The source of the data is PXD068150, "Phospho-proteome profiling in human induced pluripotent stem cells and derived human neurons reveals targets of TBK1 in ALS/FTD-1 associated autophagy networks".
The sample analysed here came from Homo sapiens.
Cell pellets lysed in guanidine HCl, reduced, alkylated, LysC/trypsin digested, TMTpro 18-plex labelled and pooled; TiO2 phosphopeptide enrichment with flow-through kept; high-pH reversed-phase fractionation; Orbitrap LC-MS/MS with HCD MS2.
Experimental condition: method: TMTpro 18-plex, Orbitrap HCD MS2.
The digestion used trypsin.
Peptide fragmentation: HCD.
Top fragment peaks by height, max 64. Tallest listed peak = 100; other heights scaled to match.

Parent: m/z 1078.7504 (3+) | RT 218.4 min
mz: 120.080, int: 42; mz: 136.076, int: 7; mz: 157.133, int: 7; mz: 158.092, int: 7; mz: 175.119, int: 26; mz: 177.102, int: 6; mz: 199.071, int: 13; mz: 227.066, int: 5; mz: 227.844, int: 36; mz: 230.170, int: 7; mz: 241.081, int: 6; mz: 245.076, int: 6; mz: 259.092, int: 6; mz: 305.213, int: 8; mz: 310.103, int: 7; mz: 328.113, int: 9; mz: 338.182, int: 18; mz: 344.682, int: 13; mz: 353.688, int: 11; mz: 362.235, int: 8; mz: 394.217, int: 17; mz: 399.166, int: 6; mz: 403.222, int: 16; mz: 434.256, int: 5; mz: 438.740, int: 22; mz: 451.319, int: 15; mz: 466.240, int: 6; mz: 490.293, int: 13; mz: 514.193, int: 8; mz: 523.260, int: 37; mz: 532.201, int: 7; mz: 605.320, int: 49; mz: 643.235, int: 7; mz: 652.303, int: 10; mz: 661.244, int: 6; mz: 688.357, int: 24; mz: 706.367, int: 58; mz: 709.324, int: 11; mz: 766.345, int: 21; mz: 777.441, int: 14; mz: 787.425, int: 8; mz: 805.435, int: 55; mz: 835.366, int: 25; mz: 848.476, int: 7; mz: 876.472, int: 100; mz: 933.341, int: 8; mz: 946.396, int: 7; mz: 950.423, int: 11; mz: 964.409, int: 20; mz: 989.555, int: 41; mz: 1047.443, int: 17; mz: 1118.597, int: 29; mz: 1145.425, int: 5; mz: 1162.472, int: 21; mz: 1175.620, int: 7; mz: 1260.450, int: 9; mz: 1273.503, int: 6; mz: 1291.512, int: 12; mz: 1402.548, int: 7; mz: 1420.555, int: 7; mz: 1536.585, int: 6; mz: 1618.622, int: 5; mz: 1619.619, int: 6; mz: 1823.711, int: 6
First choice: [TMTpro]-GQDTVAIEGFT[Phospho]DEEDT[Phospho]ES[Phospho]GGEGQYR (highly likely, 90%)
Modifications: a TMTpro tag on the N-terminus, phosphorylation on T11, phosphorylation on T16 and phosphorylation on S18
Molecular formula: C118[13C]7H192N31[15N]2O61P3
Explained intensity: 68%
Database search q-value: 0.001
Protein match: Glutamine and serine-rich protein 1 (QSER1, Q2KHR3)
Taxon: Homo sapiens
Order taken from the database: F10-E17
Labelled peaks:
mz,ion
120.080,imm. F
136.076,imm. Y
158.092,y1-NH3
175.119,y1
227.066,internal-DE-H2O
241.081,internal-EE-H2O
245.076,internal-DE
259.092,internal-EE
305.213,intact tag
338.182,y2
362.235,b1
466.240,y3
490.293,b2
523.260,y4
605.320,b3
652.303,y5
688.357,b4-H2O
706.367,b4
709.324,y6
766.345,y7
777.441,a5
787.425,b5-H2O
805.435,b5
835.366,y8-H3PO4
848.476,a6
876.472,b6
933.341,y8
964.409,y9-H3PO4
989.555,b7
1118.597,b8
1145.425,y10-H3PO4
1175.620,b9
1260.450,y11-H3PO4